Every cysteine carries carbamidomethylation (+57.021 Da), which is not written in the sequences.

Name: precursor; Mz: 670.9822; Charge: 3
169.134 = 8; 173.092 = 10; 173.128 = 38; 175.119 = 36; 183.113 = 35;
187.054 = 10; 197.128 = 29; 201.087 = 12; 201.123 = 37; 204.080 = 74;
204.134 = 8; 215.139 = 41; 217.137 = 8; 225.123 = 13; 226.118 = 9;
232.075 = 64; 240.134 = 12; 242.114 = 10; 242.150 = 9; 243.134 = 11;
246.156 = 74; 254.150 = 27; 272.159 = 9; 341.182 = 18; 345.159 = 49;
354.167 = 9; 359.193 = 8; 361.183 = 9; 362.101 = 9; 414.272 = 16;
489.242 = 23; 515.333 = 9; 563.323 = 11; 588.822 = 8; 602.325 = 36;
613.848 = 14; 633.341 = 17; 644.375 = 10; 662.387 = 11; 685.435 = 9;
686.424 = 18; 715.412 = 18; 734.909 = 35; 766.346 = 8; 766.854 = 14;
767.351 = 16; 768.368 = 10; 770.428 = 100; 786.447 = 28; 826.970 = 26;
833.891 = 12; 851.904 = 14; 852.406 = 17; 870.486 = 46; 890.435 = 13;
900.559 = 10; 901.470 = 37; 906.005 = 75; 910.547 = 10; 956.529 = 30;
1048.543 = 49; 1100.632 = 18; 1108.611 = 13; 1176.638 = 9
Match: CALMDDEKFDALLQDAR
Estimated confidence: almost certain, 99%
Close rivals: none in contention
PTMs: only the fixed ones
Elemental formula: C84H135N23O30S2
Cleavages seen: 13 of 16
Protein: DNA-3-methyladenine glycosylase I (SPO1129, Q5LUC5)
Residues: 79-95
Neutral mass: 2009.925 Da
Residues whose order the peaks leave open: C1-A2, D5-E7
Assignments:
169.134 = 8 = unassigned; 173.092 = 10 = unassigned; 173.128 = 38 = unassigned; 175.119 = 36 = y1; 183.113 = 35 = unassigned;
187.054 = 10 = unassigned; 197.128 = 29 = unassigned; 201.087 = 12 = unassigned; 201.123 = 37 = unassigned; 204.080 = 74 = a2;
204.134 = 8 = unassigned; 215.139 = 41 = unassigned; 217.137 = 8 = unassigned; 225.123 = 13 = unassigned; 226.118 = 9 = unassigned;
232.075 = 64 = b2; 240.134 = 12 = unassigned; 242.114 = 10 = unassigned; 242.150 = 9 = unassigned; 243.134 = 11 = unassigned;
246.156 = 74 = y2; 254.150 = 27 = unassigned; 272.159 = 9 = unassigned; 341.182 = 18 = unassigned; 345.159 = 49 = b3;
354.167 = 9 = unassigned; 359.193 = 8 = unassigned; 361.183 = 9 = y3; 362.101 = 9 = internal MDD; 414.272 = 16 = unassigned;
489.242 = 23 = y4; 515.333 = 9 = unassigned; 563.323 = 11 = unassigned; 588.822 = 8 = y10^2; 602.325 = 36 = y5;
613.848 = 14 = unassigned; 633.341 = 17 = unassigned; 644.375 = 10 = unassigned; 662.387 = 11 = unassigned; 685.435 = 9 = unassigned;
686.424 = 18 = unassigned; 715.412 = 18 = y6; 734.909 = 35 = unassigned; 766.346 = 8 = unassigned; 766.854 = 14 = unassigned;
767.351 = 16 = unassigned; 768.368 = 10 = y13^2; 770.428 = 100 = unassigned; 786.447 = 28 = y7; 826.970 = 26 = unassigned;
833.891 = 12 = y14^2; 851.904 = 14 = unassigned; 852.406 = 17 = unassigned; 870.486 = 46 = unassigned; 890.435 = 13 = y15^2;
900.559 = 10 = unassigned; 901.470 = 37 = y8; 906.005 = 75 = unassigned; 910.547 = 10 = unassigned; 956.529 = 30 = unassigned;
1048.543 = 49 = y9; 1100.632 = 18 = unassigned; 1108.611 = 13 = unassigned; 1176.638 = 9 = y10
Probably co-isolated: VTASIAELTPLRDEIAGVR, charge 3, m/z 671.04; its peaks: b2 201.12, b3 272.16, b4 359.19, y5 515.33, y6 644.38

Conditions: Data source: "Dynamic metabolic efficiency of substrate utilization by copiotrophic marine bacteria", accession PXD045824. Species in the dataset: Alteromonas macleodii and Ruegeria pomeroyi DSS-3. Enzyme: trypsin. Analysis was carried out on Orbitrap Fusion.